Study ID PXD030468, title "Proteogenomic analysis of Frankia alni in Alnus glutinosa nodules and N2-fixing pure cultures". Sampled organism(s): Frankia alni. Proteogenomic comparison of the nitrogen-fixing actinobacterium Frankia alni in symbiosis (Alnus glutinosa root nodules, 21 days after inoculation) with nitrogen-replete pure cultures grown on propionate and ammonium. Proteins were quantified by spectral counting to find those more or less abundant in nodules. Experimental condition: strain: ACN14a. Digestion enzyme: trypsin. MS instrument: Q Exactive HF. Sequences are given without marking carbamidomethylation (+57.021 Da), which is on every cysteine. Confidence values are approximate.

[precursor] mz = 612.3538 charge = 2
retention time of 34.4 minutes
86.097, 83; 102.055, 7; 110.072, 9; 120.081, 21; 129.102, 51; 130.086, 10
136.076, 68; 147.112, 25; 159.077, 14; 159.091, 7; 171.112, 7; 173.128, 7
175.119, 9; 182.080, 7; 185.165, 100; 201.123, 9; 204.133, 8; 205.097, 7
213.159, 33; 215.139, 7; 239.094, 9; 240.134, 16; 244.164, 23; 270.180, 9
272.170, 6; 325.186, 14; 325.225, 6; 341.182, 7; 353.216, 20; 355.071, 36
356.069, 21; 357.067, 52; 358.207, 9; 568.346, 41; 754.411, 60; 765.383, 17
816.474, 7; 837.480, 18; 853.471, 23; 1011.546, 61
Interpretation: VLGTVGEPINPK, 99%
Molecular formula: C55H94N14O17
Theoretical neutral mass: 1222.6921 Da
Backbone bonds with an ion: 8 of 11
Source protein: Acetate--CoA ligase (acs, Q0RDF8)
Position in protein: 424-435
Species: Frankia alni
Precursor neutral mass: 1222.693 Da
Order not shown by the fragments: V1-L2, G6-E7, P8-I9
Identified fragments:
| m/z | ion |
|---|---|
| 86.097 | imm(L/I) |
| 102.055 | imm(E) |
| 129.102 | y1-H2O |
| 130.086 | y1-NH3 |
| 147.112 | y1 |
| 159.077 | int GT |
| 171.112 | int LG |
| 173.128 | int TV-CO |
| 185.165 | a2 |
| 201.123 | int TV |
| 213.159 | b2 |
| 244.164 | y2 |
| 270.180 | b3 |
| 325.186 | int PIN |
| 341.182 | y3-NH3 |
| 353.216 | b4-H2O |
| 358.207 | y3 |
| 568.346 | y5 |
| 754.411 | y7 |
| 853.471 | y8 |
| 1011.546 | y10 |